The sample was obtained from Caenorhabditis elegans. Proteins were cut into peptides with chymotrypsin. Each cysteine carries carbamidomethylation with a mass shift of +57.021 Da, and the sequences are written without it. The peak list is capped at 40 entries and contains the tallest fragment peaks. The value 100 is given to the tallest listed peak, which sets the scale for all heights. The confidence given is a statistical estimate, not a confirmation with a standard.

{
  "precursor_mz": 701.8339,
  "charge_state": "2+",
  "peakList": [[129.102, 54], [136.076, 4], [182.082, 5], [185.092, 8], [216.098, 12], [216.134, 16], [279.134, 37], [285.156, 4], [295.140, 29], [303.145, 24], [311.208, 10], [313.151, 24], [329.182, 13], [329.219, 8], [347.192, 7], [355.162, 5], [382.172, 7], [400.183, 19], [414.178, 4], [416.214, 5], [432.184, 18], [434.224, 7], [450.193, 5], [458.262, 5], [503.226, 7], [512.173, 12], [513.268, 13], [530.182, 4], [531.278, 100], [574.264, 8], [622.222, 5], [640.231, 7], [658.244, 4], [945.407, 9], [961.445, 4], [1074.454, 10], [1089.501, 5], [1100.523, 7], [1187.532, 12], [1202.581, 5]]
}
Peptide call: SKLENQEAAEHF
Confidence: near certain
Chemical formula: C60H91N17O22
Explained intensity: 29%
Bonds covered: 7 of 11
Protein match: Ribosome biogenesis protein NOP53 (Y39B6A.33, Q9NEU5)
Neutral mass: 1401.653 Da
Termini: one end was not made by the enzyme
Peaks accounted for: 303.145 [y2], 400.183 [int. QEAA], 432.184 [y3], 216.134 [b2], 1187.532 [y10], 1074.454 [y9], 311.208 [b3-H2O], 945.407 [y8], 574.264 [y5], 329.219 [b3], 1100.523 [b10], 503.226 [y4], 458.262 [b4], 414.178 [y3-H2O]